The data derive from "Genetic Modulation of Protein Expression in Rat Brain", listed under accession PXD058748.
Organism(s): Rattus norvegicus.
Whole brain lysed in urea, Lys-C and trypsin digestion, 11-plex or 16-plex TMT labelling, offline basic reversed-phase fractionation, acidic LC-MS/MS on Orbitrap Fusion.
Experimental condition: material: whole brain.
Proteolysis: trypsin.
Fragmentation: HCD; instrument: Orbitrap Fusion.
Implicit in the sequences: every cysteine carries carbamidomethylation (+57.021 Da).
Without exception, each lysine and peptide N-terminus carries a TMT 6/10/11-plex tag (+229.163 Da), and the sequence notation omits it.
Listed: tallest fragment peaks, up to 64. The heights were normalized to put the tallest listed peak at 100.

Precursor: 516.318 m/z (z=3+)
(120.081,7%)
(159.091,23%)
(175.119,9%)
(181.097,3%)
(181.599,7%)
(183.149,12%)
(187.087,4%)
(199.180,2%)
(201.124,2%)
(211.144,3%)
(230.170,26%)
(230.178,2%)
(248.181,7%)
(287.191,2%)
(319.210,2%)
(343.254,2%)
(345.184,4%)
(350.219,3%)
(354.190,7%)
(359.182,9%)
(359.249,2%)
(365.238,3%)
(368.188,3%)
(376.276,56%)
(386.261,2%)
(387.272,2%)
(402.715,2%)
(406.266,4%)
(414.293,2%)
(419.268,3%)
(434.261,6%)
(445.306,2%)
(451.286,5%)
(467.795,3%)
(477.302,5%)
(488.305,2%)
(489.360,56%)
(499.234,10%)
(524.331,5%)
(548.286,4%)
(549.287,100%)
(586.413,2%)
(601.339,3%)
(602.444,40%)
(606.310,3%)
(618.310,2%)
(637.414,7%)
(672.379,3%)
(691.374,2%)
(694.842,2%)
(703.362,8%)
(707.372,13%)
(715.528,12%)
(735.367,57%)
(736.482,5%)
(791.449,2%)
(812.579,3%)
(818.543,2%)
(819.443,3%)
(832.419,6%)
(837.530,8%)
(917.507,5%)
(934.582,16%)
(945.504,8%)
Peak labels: b3 (549.287); b4 (735.367); y2 (489.360); y1 (376.276); y3 (602.444); tag ion (230.170); imm. W (159.091); a4 (707.372); y4 (715.528); int(PL-28) (183.149); b6 (945.504); imm. F (120.081); b5 (832.419); b2 (434.261); a6 (917.507); a2 (406.266); int(PL) (211.144); y5 (812.579); y1-17 (359.249); b1 (287.191)
Leading candidate: GFDWPLLIK (99%)
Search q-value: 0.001
Taxon: Rattus norvegicus
Observed mass: 1545.932 Da